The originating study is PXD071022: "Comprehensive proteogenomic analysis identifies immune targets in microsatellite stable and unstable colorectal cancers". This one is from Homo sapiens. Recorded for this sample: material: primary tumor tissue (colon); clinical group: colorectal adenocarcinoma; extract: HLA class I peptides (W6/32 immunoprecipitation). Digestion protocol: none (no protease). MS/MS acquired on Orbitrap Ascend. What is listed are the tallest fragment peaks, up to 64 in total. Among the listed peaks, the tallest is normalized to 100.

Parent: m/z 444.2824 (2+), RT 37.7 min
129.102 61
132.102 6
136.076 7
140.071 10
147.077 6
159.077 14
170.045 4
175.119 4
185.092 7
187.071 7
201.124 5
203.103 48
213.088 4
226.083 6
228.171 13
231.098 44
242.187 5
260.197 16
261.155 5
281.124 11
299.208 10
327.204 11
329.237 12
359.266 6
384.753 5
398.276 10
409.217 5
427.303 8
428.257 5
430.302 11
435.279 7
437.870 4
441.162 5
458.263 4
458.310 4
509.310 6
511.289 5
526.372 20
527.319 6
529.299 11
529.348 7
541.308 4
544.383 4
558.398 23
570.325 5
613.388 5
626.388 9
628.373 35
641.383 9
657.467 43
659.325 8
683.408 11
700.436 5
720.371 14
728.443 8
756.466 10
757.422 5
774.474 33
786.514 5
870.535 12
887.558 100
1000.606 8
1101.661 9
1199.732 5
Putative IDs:
#1 TEVKAVKL - near certain, 99%
PTMs: none
Chemical formula: C40H74N10O12
Calculated monoisotopic mass: 886.5488 Da
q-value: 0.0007
Protein's organism: Homo sapiens
Precursor neutral mass: 886.550 Da
Matched peaks:
129.102 61 unassigned
132.102 6 y1
136.076 7 unassigned
140.071 10 unassigned
147.077 6 unassigned
159.077 14 unassigned
170.045 4 unassigned
175.119 4 unassigned
185.092 7 unassigned
187.071 7 unassigned
201.124 5 unassigned
203.103 48 a2
213.088 4 b2-H2O
226.083 6 unassigned
228.171 13 unassigned
231.098 44 b2
242.187 5 y2-H2O
260.197 16 y2
261.155 5 unassigned
281.124 11 unassigned
299.208 10 internal-VKA
327.204 11 unassigned
329.237 12 y6 2+
359.266 6 y3
384.753 5 y7-H2O 2+
398.276 10 internal-VKAV
409.217 5 unassigned
427.303 8 internal-KAVK
428.257 5 unassigned
430.302 11 y4
435.279 7 precursor-H2O 2+
437.870 4 unassigned
441.162 5 unassigned
458.263 4 b4
458.310 4 unassigned
509.310 6 unassigned
511.289 5 b5-H2O
526.372 20 unassigned
527.319 6 unassigned
529.299 11 b5
529.348 7 unassigned
541.308 4 unassigned
544.383 4 unassigned
558.398 23 y5
570.325 5 unassigned
613.388 5 unassigned
626.388 9 unassigned
628.373 35 b6
641.383 9 unassigned
657.467 43 y6
659.325 8 unassigned
683.408 11 unassigned
700.436 5 unassigned
720.371 14 unassigned
728.443 8 unassigned
756.466 10 b7
757.422 5 unassigned
774.474 33 unassigned
786.514 5 y7
870.535 12 unassigned
887.558 100 precursor
1000.606 8 unassigned
1101.661 9 unassigned
1199.732 5 unassigned